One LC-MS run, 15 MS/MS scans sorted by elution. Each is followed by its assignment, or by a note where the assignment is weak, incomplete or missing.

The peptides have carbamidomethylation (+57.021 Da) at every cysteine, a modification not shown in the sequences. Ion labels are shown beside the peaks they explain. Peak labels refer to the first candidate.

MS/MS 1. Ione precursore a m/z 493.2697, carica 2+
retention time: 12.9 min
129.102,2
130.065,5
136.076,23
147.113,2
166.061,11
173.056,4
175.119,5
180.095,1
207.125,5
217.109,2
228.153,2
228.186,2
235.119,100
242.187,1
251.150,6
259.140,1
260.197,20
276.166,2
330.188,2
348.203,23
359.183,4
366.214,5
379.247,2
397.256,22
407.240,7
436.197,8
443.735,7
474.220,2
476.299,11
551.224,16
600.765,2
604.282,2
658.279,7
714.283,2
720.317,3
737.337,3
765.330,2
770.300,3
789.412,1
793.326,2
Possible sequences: unassigned

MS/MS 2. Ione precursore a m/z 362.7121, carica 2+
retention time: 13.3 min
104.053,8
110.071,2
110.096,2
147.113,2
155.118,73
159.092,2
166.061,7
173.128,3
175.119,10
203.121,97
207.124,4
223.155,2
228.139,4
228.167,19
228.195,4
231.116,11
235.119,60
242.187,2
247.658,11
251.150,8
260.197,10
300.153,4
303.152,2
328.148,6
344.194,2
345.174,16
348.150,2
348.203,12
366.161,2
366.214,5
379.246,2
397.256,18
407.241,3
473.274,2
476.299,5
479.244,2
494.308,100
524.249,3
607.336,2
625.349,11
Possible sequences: no peptide assigned

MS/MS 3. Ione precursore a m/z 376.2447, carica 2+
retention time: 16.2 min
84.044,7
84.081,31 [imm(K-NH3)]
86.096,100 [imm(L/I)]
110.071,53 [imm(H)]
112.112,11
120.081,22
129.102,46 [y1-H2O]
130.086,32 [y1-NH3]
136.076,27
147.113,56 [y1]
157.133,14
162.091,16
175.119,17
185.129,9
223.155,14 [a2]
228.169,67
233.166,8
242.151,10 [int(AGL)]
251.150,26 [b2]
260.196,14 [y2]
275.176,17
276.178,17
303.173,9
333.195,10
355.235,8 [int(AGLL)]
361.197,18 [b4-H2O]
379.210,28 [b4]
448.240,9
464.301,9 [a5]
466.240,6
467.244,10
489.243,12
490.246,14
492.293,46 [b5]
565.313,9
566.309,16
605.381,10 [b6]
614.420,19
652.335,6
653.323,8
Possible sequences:
#1 IHAGLLK [50%]
#2 something else [50%]

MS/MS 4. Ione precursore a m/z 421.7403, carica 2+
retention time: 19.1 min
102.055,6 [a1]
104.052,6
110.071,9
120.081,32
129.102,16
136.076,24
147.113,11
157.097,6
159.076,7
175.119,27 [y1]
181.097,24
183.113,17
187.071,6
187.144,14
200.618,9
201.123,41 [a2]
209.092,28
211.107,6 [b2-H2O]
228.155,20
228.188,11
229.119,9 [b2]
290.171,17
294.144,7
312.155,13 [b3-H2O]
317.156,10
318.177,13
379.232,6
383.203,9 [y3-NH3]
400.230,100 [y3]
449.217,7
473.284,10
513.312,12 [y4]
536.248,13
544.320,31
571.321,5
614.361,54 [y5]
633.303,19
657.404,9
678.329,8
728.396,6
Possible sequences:
#1 EVTLPQR [75%]
#2 something else [25%]

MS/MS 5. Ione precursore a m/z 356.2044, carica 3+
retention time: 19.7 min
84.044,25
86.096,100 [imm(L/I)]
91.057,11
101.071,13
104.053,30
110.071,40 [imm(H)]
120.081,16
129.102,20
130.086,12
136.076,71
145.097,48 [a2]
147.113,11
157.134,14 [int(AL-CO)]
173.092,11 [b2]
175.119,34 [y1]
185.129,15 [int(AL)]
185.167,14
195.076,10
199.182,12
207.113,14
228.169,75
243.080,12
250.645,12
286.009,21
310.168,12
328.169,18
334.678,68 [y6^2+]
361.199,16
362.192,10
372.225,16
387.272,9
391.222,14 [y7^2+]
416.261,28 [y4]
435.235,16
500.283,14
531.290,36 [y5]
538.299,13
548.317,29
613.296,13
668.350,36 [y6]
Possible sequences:
#1 TALIHDGLAR [90%]

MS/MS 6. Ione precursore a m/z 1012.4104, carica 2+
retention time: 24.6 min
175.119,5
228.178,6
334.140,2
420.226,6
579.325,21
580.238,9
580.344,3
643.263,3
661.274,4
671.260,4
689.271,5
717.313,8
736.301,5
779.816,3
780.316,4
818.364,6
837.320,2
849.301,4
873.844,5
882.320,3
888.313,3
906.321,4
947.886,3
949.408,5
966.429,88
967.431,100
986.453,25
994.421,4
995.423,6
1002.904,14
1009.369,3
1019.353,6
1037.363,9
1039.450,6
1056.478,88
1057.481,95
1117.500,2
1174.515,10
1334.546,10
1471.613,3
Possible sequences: no confident match

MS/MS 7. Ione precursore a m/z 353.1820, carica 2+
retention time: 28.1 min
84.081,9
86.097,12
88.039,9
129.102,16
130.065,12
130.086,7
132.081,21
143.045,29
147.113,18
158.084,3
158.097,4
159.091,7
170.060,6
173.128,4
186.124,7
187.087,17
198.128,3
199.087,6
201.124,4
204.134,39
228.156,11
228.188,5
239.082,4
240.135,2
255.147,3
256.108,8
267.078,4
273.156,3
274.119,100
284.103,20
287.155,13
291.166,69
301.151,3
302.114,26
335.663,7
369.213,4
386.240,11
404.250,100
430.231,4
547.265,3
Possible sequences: no confident match

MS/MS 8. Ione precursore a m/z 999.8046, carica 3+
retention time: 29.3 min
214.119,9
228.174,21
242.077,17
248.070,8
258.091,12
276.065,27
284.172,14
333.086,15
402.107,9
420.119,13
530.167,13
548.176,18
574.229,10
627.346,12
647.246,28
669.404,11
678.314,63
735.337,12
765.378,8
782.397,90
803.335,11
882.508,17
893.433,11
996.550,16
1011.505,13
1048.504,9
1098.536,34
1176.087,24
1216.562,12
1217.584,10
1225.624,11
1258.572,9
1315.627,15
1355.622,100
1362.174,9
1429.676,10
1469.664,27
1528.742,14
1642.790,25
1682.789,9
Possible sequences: unidentified

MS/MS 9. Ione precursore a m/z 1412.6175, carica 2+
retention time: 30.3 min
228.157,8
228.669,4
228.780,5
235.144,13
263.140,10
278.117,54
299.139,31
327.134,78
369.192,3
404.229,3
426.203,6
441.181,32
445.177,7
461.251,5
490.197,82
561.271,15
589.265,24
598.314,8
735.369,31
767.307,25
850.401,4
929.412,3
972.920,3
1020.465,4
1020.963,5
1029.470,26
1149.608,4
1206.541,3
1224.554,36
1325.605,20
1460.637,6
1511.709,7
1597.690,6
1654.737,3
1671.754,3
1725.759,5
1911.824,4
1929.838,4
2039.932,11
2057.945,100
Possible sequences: no confident match

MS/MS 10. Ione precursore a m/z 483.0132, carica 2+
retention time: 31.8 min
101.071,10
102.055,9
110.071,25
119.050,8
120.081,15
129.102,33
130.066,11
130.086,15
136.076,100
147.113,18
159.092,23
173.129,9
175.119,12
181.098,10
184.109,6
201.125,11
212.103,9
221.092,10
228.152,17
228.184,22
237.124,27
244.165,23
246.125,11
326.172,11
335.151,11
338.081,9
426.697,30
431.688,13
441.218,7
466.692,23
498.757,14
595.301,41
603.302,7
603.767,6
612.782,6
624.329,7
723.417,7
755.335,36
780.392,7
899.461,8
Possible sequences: no peptide assigned

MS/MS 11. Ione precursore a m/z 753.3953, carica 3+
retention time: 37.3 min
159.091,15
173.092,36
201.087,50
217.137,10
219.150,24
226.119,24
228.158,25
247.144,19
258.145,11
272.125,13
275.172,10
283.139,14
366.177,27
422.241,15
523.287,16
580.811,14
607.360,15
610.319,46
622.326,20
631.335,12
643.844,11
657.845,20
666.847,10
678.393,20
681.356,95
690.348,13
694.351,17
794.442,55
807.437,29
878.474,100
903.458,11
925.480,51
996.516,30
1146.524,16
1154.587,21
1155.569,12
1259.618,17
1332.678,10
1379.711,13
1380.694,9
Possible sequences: unknown
Seems to contain ions of: AEATALHLAPQGTAMIASTFQK [z=3] - b2 201.09, b3 272.13, y2 275.17, y3 422.24, y4 523.29, y5 610.32, y6 681.36, b7 694.35, y7 794.44, b8 807.44, b9 878.47, y8 925.48, y9 996.52, y11 1154.59

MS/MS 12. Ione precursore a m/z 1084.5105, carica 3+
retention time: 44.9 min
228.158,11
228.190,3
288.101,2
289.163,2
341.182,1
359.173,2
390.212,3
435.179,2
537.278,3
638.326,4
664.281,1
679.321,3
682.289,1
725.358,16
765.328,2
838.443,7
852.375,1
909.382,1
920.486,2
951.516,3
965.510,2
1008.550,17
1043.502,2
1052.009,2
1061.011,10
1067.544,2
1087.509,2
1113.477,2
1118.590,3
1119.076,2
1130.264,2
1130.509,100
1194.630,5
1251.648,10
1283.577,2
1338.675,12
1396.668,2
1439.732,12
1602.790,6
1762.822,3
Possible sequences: unknown

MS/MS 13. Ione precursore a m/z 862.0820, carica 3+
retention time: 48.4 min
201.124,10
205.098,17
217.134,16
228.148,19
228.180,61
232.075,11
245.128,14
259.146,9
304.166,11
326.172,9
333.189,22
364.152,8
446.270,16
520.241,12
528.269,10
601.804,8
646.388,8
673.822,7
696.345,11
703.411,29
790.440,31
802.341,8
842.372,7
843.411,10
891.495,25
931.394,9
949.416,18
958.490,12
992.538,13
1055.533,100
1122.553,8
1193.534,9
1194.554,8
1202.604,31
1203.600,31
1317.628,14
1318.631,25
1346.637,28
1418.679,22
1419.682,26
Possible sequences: no peptide assigned

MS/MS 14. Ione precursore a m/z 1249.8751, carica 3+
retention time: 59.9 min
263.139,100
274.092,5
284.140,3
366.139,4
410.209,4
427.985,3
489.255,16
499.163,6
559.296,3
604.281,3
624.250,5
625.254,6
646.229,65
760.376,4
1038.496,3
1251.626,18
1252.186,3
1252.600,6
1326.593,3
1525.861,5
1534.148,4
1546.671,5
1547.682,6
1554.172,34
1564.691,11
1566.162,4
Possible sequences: not identified

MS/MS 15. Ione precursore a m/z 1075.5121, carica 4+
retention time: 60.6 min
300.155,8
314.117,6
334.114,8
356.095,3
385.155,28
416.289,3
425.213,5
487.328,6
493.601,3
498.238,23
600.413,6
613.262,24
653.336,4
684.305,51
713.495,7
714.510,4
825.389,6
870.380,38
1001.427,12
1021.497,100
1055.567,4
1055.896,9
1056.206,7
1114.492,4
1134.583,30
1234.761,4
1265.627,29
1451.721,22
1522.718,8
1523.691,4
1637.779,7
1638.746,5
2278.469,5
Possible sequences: not identified

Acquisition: Sample organism: Equus caballus. Paired proteomic comparison of seminal plasma and spermatozoa fractions obtained from the same ejaculates of adult stallions. The aim is to compare abundance-based functional specialization between the two semen compartments. Ejaculates separated into seminal plasma and sperm pellet; proteins digested and analysed by Vanquish nanoLC with Orbitrap Exploris 240 in DDA mode; Sequest HT search against horse UniProt proteome, 1% FDR. Sample details: material: seminal plasma. Protease for the digest: trypsin. Ion dissociation was performed by HCD.